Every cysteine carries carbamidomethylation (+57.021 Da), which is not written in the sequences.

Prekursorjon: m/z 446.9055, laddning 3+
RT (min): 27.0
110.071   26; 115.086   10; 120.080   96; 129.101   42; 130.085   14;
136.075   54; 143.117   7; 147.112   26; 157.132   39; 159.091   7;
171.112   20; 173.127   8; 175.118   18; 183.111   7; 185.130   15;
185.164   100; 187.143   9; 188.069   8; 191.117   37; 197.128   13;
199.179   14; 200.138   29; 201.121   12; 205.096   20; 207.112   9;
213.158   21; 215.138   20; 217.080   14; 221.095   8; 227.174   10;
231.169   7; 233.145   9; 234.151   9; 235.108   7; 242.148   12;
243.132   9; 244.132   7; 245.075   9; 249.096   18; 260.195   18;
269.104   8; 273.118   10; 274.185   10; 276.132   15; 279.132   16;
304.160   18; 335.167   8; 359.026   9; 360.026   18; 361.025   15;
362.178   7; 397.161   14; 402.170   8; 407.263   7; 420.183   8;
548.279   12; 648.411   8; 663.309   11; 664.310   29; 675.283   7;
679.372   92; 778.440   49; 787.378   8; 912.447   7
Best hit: ALEIATAHLDER
Confidence: 0.90
Other candidates: -
Share of listed intensity explained: 10%
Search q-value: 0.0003
Ions assigned: 175.118 is y1 | 304.160 is y2 | 335.167 is y5++ | 912.447 is y8 | 157.132 is a2 | 110.071 is H immonium

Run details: Experimental condition: organism: human gut metagenome; material: feces (ex vivo cultured gut microbiota). The proteins were cleaved with trypsin. Instrument and fragmentation method: Orbitrap Exploris 480, HCD.